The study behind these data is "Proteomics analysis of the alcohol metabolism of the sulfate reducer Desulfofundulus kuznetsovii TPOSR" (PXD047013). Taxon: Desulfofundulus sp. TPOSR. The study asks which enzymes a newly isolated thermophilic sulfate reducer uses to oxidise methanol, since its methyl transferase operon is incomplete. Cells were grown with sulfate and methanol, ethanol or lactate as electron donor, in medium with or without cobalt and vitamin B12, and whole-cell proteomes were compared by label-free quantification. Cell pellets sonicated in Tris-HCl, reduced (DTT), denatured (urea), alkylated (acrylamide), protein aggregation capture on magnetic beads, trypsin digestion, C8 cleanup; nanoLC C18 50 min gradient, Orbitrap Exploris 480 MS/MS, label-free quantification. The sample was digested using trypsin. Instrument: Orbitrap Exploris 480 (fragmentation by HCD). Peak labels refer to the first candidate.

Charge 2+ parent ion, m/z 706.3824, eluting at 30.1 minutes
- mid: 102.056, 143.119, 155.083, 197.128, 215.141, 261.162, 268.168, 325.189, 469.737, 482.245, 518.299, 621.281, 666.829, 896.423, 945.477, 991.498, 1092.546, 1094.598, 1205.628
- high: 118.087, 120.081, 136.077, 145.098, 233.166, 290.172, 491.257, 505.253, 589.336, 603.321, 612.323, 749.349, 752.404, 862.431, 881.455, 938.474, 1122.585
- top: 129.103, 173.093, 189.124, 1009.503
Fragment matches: 118.087 (y1), 189.124 (y2), 290.172 (y3), 261.162 (b2), 518.299 (b4), 589.336 (b5), 752.404 (b6), 881.455 (b7), 938.474 (b8), 469.737 (b8²⁺), 1009.503 (b9), 505.253 (b9²⁺), 1122.585 (b10), 612.323 (b11²⁺), 991.498 (b9-H2O), 1205.628 (b11-H2O), 603.321 (b11-H2O²⁺), 233.166 (a2), 1094.598 (a10), 145.098 (int TA-CO), 155.083 (int TA-H2O), 173.093 (int TA), 197.128 (int IT-H2O), 215.141 (int IT), 102.056 (Imm-E), 120.081 (Imm-F), 136.077 (Imm-Y)
Match: LFKEAYEGAITAV (high, 99%)
Mods: none
Formula: C66H102N14O20
Theoretical neutral mass: 1410.7395 Da
Precursor mass error: +7.6 ppm
Share of listed intensity explained: 76%
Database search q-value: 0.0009
Order not fixed by the main ion series: L1-F2, K3-E4